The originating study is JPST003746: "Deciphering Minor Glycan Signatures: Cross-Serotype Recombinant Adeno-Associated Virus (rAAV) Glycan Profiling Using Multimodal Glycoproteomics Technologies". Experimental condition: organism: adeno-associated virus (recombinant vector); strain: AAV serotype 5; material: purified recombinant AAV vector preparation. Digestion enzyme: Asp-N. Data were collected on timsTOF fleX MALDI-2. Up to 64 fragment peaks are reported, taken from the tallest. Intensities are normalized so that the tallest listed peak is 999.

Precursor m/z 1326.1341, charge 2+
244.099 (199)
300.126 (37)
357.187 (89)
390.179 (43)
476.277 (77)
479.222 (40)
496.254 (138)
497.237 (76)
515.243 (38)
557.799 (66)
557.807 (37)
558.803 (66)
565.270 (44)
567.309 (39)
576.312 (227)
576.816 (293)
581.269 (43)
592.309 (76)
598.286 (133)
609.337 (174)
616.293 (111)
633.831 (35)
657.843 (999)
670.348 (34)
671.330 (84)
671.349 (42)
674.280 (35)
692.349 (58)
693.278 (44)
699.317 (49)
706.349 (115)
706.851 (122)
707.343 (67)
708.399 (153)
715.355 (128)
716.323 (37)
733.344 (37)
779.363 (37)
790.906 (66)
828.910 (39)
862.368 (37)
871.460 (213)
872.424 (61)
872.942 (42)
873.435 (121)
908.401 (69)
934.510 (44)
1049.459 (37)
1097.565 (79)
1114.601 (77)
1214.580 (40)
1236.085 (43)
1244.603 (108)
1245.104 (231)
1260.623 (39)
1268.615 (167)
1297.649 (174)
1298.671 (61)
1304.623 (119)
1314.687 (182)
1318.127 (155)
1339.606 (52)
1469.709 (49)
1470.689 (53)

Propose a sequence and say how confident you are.
DGALTGTYESAVGN[Deamidated]AESRYVLTGRY [0.99]

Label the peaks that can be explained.
y4 496.254, y5 609.337, y6 708.399, y7 871.460, y9 1114.601, y11 1314.687, y12(2+) 715.355, y15(2+) 828.910, y16(2+) 872.424, y24(2+) 1268.615, b6 515.243, b7 616.293, b8 779.363, b9 908.401, y4-NH3 479.222, y5-NH3 592.309, y9-NH3 1097.565, y11-NH3 1297.649, y12-H2O(2+) 706.349, y12-NH3(2+) 706.851, y13-NH3 1469.709, b6-H2O 497.237, b7-H2O 598.286

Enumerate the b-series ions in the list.
b6, b7, b8 and b9.